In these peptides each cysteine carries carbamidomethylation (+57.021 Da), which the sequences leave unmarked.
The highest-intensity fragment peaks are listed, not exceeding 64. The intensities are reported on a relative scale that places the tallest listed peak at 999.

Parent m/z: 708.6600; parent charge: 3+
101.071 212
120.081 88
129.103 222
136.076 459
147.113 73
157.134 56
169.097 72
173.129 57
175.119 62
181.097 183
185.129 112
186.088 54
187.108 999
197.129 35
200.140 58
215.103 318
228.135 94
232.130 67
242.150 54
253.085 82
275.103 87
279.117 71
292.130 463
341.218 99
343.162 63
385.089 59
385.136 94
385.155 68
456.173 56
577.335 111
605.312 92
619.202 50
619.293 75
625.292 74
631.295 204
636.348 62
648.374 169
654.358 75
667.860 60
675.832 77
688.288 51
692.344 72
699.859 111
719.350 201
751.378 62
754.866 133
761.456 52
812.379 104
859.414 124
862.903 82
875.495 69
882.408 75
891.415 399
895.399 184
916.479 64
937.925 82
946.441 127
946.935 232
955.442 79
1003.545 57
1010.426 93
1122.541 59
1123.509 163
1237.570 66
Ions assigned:
253.085,y2
636.348,y5
751.378,y6
1122.541,y9
1237.570,y10
619.293,y10++
675.832,y11++
719.350,y12++
754.866,y13++
812.379,y14++
862.903,y15++
891.415,y16++
955.442,y17++
215.103,b2
343.162,b3
859.414,y16-CH4SO++
882.408,y16-H2O++
946.441,y17-H2O++
946.935,y17-NH3++
187.108,a2
186.088,internal-QG
200.140,internal-VQ-CO
228.135,internal-VQ
101.071,imm Q
Best candidate: DVQGTDASLDEELDRVKM[+15.9949]S
Certainty: 0.99
Theoretical neutral mass: 2122.9688 Da
Precursor error: -5.0 ppm
Intensity explained: 47%
Source protein: Stomatin-like protein 2, mitochondrial (STOML2, Q9UJZ1)
Protein positions: 338-356

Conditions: This one is from Homo sapiens. Experimental condition: strain: K562; material: nuclear fraction; extract: total protein; method: nanoLC-MS/MS Q Exactive Plus, data-dependent. Frag. method: HCD.